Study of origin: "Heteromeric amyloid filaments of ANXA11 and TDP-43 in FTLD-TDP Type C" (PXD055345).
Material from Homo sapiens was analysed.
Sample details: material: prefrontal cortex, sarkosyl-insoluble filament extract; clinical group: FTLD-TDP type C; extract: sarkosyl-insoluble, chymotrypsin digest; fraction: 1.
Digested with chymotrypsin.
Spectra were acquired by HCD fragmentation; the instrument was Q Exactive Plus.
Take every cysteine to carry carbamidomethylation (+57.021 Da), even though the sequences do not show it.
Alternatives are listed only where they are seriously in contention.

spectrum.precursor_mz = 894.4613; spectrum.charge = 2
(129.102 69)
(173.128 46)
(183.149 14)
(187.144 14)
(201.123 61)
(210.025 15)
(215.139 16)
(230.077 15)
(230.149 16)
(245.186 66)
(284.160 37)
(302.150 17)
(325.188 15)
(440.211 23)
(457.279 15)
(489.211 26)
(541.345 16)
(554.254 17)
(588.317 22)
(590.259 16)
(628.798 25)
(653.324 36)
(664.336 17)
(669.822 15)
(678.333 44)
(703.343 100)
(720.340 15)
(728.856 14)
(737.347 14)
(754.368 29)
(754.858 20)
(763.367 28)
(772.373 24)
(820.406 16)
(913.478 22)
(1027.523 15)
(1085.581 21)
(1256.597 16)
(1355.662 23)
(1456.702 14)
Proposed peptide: LTKNMDPLNDNVTSLL
Posterior probability: 99%
Mods: none; Calculated monoisotopic mass: 1786.9135 Da; Error: -3.0 ppm; Intensity explained: 75%; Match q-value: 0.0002; From protein: Myosin-11 (MYH11, P35749); Position in protein: 592-607; Organism: Homo sapiens; Residues whose order the peaks leave open: L1-T2, K3-N4, P7-L8, D10-N11
Fragment matches:
- 173.128: VT-CO internal
- 187.144: a2
- 201.123: VT internal
- 215.139: b2
- 230.077: ND internal
- 230.149: TK internal
- 245.186: y2
- 325.188: PLN internal
- 440.211: DPLN internal
- 457.279: b4
- 489.211: KNMD internal
- 554.254: PLNDN internal
- 588.317: b5
- 628.798: b11++
- 653.324: PLNDNV internal
- 669.822: b12-NH3++
- 678.333: b12++
- 703.343: b6
- 720.340: b13-NH3++
- 728.856: b13++
- 763.367: b14-H2O++
- 772.373: b14++
- 820.406: b15-NH3++
- 913.478: b8
- 1027.523: b9
- 1085.581: y10
- 1256.597: b11
- 1355.662: b12
- 1456.702: b13